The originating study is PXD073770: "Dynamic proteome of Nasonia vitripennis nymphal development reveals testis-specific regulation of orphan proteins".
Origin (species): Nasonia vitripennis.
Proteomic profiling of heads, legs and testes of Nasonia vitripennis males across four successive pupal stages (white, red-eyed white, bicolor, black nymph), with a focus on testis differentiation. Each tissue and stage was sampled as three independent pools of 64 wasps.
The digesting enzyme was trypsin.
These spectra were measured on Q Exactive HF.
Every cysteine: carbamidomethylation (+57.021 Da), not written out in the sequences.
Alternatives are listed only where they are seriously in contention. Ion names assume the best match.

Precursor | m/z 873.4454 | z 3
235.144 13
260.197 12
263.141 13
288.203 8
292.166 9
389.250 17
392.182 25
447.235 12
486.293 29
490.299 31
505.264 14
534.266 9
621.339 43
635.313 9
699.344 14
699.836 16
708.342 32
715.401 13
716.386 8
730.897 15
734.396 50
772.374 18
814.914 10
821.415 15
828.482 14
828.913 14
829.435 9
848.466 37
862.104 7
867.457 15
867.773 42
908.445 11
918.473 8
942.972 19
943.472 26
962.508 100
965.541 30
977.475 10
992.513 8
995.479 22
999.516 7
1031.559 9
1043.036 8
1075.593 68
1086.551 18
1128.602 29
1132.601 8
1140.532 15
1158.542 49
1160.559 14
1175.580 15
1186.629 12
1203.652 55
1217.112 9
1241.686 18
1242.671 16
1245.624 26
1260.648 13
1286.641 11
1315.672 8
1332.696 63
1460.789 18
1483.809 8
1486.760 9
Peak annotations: y2 +LR (288.203), y3 +T (389.250), y4 +T (490.299), y5 +M (621.339), y7 +NL (848.466), y8 +N (962.508), y9 +L (1075.593), y10 +Q (1203.652), y11 +E (1332.696), y12 +K (1460.789), y12²⁺ (730.897), y17²⁺ (992.513), y18²⁺ +T (1043.036), y19²⁺ +S (1086.551), y22²⁺ +GGF (1217.112), y23²⁺ +G (1245.624), b5 (447.235), b6 +S (534.266), b7 +T (635.313), b9 +VS (821.415), b10 +S (908.445), b11 +S (995.479), b12 +Y (1158.542), b13 +K (1286.641), b14²⁺ +E (708.342), b15²⁺ +Q (772.374), b16²⁺ +L (828.913), y10-NH3 (1186.629), y11-NH3 (1315.672), b11-H2O (977.475), b12-H2O (1140.532), b14-H2O²⁺ (699.344), b14-NH3²⁺ (699.836), prec-NH3³⁺ (867.773), internal-YK (292.166)
Best hit: KGGGFSTVSSSYKEQLNNLMTTLR (confidence 0.99)
Mods: none
Calculated monoisotopic mass: 2617.3170 Da
Share of listed intensity explained: 65%
Backbone bonds with an ion: 18 of 23
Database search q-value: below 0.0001
Neutral mass: 2617.314 Da
Order not shown by the fragments: G3-F5, V8-S9, N18-L19, L23-R24
Probably co-isolated: VYEILYHLTQPEIK/2 at m/z 873.48, with y2 (260.197), b2 (263.141), b3 (392.182), y4 (486.293), b4 (505.264), y6 (715.401), y7 (828.482), b7 (918.473), y8 (965.541), b8 (1031.559), y9 (1128.602), b9 (1132.601), y10 (1241.686), y12 (1483.809), b12 (1486.760)